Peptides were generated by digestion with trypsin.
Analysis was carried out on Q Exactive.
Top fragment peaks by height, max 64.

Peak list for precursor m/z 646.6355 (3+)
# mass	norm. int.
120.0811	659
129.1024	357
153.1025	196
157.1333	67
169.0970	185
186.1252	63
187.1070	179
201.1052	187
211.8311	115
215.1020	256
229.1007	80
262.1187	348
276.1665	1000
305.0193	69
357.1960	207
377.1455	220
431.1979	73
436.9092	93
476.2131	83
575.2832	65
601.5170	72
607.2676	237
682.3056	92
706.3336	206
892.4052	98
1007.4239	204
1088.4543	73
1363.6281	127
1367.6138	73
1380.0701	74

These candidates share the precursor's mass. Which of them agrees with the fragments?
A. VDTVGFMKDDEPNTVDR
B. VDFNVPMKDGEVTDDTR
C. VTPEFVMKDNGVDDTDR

Which one? B, VDFNVPMKDGEVTDDTR. Matched ions (b and y): 1 for A, 10 for B and 0 for C.

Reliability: almost certain
Marked peaks:
276.1665  y2 +TR
607.2676  y5 +TDD
706.3336  y6 +V
892.4052  y8 +GE
1007.4239  y9 +D
1363.6281  y12 +PMK
682.3056  y12(2+)
215.1020  b2 +VD
476.2131  b4 +FN
575.2832  b5 +V
187.1070  a2
201.1052  int PM-CO
229.1007  int PM
262.1187  int FN
357.1960  int PMK
377.1455  int DFN
120.0811  immonium F